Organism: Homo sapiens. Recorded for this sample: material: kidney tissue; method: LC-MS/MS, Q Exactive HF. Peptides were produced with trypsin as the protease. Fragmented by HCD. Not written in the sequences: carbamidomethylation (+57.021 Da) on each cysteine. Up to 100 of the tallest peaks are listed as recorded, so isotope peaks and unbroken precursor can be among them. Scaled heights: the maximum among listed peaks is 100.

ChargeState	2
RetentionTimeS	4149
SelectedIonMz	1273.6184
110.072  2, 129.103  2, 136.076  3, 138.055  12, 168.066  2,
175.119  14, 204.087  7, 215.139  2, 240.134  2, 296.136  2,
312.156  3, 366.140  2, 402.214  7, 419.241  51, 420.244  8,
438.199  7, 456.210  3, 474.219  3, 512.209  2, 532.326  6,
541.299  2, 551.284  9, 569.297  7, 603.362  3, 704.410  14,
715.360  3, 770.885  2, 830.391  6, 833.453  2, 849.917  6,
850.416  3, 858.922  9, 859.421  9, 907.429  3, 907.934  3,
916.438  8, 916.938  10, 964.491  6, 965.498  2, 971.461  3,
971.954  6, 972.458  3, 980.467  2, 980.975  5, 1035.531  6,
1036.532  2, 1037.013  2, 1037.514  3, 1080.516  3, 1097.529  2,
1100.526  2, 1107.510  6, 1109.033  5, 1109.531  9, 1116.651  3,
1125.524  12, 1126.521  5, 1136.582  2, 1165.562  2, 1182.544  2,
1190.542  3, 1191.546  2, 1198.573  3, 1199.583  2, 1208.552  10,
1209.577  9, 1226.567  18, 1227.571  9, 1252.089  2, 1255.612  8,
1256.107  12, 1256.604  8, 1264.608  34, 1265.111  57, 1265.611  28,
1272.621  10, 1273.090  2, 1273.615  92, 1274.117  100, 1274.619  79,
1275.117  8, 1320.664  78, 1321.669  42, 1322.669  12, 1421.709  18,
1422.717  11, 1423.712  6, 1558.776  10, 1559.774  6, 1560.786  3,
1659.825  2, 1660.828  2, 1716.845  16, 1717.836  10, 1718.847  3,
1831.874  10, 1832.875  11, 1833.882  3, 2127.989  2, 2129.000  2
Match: ESIGSLQN(+0.98)GTHTPSTAMETAIPFR [very strong, 99%]
Mods: deamidation on N8 | Mass error: +4.1 ppm | Intensity explained: 89% | Backbone bonds with an ion: 20 of 23 | Protein: Poly(A) RNA polymerase, mitochondrial (MTPAP, Q9NVV4) | Protein positions: 122-145 | Species: Homo sapiens
Labelled peaks: 1274.117 prec^2+ isotope, 1273.615 prec^2+, 1274.619 prec^2+ 2nd isotope, 1320.664 y12, 1265.111 prec-18^2+ isotope, 419.241 y3, 1321.669 y12 isotope, 1264.608 prec-18^2+, 1265.611 prec-18^2+ 2nd isotope, 1226.567 b12, 1421.709 y13, 1716.845 y16, 704.410 y6, 175.119 y1, 1322.669 y12 2nd isotope, 1125.524 b11, 1832.875 y17 isotope, 1422.717 y13 isotope, 1717.836 y16 isotope, 916.938 y17^2+ isotope, 1558.776 y14, 1831.874 y17, 1208.552 b12-18, 1109.531 y21^2+ isotope, 1227.571 b12 isotope, 858.922 y16^2+, 859.421 y16^2+ isotope, 1275.117 prec^2+ 3rd isotope, 420.244 y3 isotope, 916.438 y17^2+, 402.214 y3-17, 569.297 b6-18, 532.326 y4, 1035.531 y9, 830.391 b8, 971.954 y18-17^2+, 964.491 y8, 1423.712 y13 2nd isotope, 849.917 y16-18^2+, 1559.774 y14 isotope, 1107.510 b11-18, 1126.521 b11 isotope, 1109.033 y21^2+, 603.362 y5, 1198.573 a12, 1037.514 y19^2+ isotope, 1080.516 y20^2+, 1560.786 y14 2nd isotope, 971.461 y18-18^2+, 1833.882 y17 2nd isotope, 972.458 y18-17^2+ isotope, 456.210 b5-18, 850.416 y16-18^2+ isotope, 474.219 b5, 715.360 b7, 312.156 b3-18, 1718.847 y16 2nd isotope, 907.429 y17-18^2+, 907.934 y17-18^2+ isotope, 2127.989 b21, 110.072 Imm-H, 833.453 y7, 965.498 y8 isotope, 1199.583 a12 isotope, 1659.825 y15, 2129.000 b21 isotope, 296.136 int GTH, 1100.526 y21-17^2+, 1660.828 y15 isotope, 770.885 y14-18^2+, 1165.562 y22^2+, 1097.529 a11, 1136.582 y10, 1037.013 y19^2+, 1036.532 y9 isotope, 980.467 y18^2+